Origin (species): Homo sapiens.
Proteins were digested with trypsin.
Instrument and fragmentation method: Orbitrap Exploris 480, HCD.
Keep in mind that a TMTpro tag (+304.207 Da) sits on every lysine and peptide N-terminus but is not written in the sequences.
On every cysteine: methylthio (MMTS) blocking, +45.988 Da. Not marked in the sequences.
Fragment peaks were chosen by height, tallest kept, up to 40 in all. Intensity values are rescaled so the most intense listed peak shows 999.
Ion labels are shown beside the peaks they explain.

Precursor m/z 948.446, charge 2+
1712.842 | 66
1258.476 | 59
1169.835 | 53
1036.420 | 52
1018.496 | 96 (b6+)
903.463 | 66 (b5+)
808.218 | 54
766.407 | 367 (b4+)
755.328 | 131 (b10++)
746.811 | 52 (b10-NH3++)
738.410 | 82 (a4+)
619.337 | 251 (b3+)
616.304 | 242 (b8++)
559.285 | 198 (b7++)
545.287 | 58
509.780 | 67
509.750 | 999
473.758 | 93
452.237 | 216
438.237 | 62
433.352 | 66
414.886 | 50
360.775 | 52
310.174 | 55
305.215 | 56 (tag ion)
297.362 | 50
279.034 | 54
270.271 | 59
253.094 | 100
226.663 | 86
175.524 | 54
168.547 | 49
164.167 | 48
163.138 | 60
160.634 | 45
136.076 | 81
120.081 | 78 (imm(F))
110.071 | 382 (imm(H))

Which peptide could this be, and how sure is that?
ANEFHDVNCEVVAV
Chance of being right: 99%
Close rivals: n/a

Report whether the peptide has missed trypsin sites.
There are none.